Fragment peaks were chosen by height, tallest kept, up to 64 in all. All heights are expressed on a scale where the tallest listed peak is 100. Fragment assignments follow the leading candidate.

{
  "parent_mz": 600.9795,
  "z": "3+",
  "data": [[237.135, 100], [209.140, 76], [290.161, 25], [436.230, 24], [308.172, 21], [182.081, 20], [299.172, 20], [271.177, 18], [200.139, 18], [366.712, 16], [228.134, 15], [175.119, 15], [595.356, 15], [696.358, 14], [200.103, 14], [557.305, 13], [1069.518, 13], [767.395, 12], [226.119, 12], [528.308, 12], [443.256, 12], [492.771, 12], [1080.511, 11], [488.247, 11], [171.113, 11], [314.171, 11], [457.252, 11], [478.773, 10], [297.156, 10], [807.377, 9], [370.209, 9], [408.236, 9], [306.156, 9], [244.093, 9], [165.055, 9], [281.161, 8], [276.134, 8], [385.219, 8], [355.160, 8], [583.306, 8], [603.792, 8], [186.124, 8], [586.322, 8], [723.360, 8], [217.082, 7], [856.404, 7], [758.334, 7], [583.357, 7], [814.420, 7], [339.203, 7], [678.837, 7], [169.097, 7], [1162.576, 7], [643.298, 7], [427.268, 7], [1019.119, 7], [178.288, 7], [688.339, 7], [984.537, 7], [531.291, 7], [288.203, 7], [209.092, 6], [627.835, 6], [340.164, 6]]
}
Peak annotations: y1 182.081, y6 696.358, y7 767.395, y10 1069.518, y11²⁺ 603.792, y14²⁺ 723.360, b4 427.268, b6 595.356, b7²⁺ 366.712, y13-H2O²⁺ 678.837, b2-NH3 226.119, b3-NH3 339.203
Interpretation: KNLAPAHSNTAGKTDLY
Conf.: 99%
Other contenders: none
Modifications: none; Molecular formula: C78H125N23O26; Precursor mass error: +0.0 ppm; Explained intensity: 17%; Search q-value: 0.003; Source protein: RNB domain-containing protein (CELE_W06E11.1, Q23206); Precursor neutral mass: 1799.917 Da; Residues the ladder does not order: K1-L3, P5-A6, S8-T10, G12-L16

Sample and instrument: Sample: Caenorhabditis elegans. Recorded for this sample: strain: syp-4::ha(ie29); gfp::cosa-1(meIs8); genotype: HA-tagged SYP-4, GFP-tagged COSA-1; material: meiotic nuclei from germline; time: young adult (48 hours after L1); medium: peptone-enriched nematode growth medium with E. coli OP50; treatment: bait: anti-HA antibody (SYP-4::HA); extract: anti-HA immunoprecipitation, in-gel digestion. The digest was prepared with chymotrypsin.